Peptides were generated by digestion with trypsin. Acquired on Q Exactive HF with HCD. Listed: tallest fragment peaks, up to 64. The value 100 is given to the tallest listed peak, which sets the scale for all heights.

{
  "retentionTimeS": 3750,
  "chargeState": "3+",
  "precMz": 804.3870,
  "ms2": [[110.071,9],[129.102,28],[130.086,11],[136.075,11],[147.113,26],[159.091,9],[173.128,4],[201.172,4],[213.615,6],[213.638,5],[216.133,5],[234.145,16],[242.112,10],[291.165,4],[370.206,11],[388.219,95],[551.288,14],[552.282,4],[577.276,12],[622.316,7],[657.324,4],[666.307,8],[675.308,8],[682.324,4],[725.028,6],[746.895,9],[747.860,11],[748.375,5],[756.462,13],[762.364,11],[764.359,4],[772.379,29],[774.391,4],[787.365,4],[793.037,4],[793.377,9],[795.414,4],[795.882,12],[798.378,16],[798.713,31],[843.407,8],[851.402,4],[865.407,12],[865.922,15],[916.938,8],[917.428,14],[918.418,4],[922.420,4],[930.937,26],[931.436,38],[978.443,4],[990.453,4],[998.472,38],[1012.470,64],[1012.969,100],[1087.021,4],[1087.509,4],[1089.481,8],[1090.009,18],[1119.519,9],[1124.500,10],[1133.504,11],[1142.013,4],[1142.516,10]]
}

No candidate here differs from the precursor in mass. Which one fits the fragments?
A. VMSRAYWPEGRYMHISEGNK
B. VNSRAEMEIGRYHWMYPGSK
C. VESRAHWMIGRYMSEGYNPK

B: VNSRAEMEIGRYHWMYPGSK.

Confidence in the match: 99%
What each peak is:
110.071 → immonium H
129.102 → y1-H2O+
130.086 → y1-NH3+
136.075 → immonium Y
147.113 → y1+
159.091 → immonium W
216.133 → y2-H2O+
234.145 → y2+
242.112 → int(PGS)
291.165 → y3+
370.206 → y4-H2O+
388.219 → y4+
551.288 → y5+
622.316 → b11++
657.324 → b6+
682.324 → y6+
747.860 → y12++
772.379 → b13++
798.378 → precursor-H2O+++
798.713 → precursor-NH3+++
865.407 → b14++
917.428 → b8+
922.420 → b15-NH3++
930.937 → b15++
931.436 → b15++ isotope
1012.470 → b16++
1012.969 → b16++ isotope
1087.509 → b10+
1124.500 → b19-NH3++